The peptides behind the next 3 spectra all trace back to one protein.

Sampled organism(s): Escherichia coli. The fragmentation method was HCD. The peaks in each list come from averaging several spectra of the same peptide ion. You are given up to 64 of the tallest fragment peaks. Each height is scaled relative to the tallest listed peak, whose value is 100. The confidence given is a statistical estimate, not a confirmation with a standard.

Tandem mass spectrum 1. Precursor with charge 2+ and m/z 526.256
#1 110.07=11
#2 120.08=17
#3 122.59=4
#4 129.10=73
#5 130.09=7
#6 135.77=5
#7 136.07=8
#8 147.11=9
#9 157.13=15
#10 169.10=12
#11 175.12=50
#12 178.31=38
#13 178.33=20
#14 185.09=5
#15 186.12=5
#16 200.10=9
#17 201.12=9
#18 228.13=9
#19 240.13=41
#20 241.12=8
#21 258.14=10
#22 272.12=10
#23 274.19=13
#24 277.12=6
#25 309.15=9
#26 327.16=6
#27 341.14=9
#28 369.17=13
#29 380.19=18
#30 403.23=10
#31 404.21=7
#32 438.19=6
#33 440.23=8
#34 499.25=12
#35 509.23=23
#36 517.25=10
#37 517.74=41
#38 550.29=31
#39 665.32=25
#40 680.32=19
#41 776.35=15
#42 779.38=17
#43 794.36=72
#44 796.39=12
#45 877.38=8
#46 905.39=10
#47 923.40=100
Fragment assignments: 175.12 y1, 403.23 y3, 550.29 y4, 665.32 y5, 794.36 y6, 923.40 y7, 258.14 b2, 877.38 b7, 776.35 y6-H2O, 905.39 y7-H2O, 240.13 b2-H2O, 241.12 b2-NH3, 369.17 b3-H2O, 517.25 precursor-H2O++, 517.74 precursor-NH3++, 120.08 F immonium
Matches:
1. KEEDFIDR | 99%

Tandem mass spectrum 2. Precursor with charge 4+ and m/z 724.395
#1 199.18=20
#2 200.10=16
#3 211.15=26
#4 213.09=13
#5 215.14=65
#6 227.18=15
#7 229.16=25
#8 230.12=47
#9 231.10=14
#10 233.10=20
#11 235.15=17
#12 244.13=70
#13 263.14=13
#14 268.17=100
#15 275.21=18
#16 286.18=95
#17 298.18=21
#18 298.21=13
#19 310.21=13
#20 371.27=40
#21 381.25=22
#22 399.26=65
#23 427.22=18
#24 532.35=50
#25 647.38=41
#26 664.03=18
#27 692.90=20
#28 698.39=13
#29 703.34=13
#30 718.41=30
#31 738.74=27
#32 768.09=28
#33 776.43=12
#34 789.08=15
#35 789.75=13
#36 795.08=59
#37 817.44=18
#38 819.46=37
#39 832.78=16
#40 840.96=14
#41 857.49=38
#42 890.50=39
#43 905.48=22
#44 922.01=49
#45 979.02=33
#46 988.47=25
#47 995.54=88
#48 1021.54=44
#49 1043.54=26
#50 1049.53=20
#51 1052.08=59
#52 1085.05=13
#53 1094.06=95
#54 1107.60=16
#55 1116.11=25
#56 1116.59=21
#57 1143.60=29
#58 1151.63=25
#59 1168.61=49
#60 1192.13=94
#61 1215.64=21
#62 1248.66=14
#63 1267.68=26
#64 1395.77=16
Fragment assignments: 275.21 y2, 532.35 y5, 647.38 y6, 718.41 y7, 819.46 y8, 890.50 y9, 1021.54 y10, 1168.61 y11, 1267.68 y12, 1395.77 y13, 698.39 y13++, 776.43 y15++, 840.96 y16++, 905.48 y17++, 979.02 y18++, 1043.54 y19++, 1094.06 y20++, 1143.60 y21++, 1192.13 y22++, 795.08 y22+++, 1248.66 y23++, 832.78 y23+++, 215.14 b2, 286.18 b3, 399.26 b4, 1085.05 y20-H2O++, 268.17 b3-H2O, 381.25 b4-H2O, 371.27 a4, 199.18 int IL-CO, 211.15 int LP, 213.09 int TE-H2O, 227.18 int IL, 231.10 int TE, 244.13 int ATA, 298.18 int PVT, 298.21 int AIL, 310.21 int LPV, 427.22 int PVTE, 703.34 int PVTEFE
Matches:
1. ITAILPVTEFEEGVKVFMATAN(+0.98)GTVKK | 99%

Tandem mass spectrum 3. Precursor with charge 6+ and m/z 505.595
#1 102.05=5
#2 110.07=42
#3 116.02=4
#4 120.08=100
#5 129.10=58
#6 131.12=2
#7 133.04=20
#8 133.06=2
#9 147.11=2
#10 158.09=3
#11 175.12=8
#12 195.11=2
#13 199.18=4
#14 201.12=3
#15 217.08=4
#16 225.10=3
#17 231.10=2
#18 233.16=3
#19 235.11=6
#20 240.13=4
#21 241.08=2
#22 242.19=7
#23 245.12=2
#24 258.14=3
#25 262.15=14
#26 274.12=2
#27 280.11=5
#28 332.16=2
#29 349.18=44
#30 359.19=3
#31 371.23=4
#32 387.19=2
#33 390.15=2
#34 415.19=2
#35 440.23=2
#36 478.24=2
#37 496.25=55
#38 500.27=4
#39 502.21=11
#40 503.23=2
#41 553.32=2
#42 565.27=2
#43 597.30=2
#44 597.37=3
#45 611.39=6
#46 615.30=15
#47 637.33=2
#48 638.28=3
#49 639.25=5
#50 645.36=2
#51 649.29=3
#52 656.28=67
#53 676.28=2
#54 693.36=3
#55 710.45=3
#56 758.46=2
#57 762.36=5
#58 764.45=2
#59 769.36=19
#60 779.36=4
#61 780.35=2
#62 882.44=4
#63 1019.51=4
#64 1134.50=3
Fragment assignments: 175.12 y1, 262.15 y2, 349.18 y3, 496.25 y4, 656.28 y5, 769.36 y6, 882.44 y7, 1019.51 y8, 779.36 y13++, 242.19 b2, 371.23 b3, 500.27 b4, 615.30 b5, 762.36 b6, 158.09 y1-NH3, 245.12 y2-NH3, 332.16 y3-NH3, 478.24 y4-H2O, 639.25 y5-NH3, 565.27 b9-NH3++, 235.11 int FS, 240.13 int KE-H2O, 258.14 int KE, 274.12 int LC(+57.02), 387.19 int KEE, 390.15 int HDH, 502.21 int KEED, 503.23 int HDHI, 102.05 E immonium, 110.07 H immonium, 120.08 F immonium, 133.04 C(cam) immonium
Matches:
1. IKEEDFIDRLLVANTHDHILC(+57.02)FSSR | 99%

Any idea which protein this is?
DNA gyrase subunit A (gyrA, P0AES4).

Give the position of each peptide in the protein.
IKEEDFIDRLLVANTHDHILCFSSR (572-596), KEEDFIDR (573-580), ITAILPVTEFEEGVKVFMATANGTVKK (631-657).

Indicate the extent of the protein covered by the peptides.
They cover 52 of 875 residues (6%).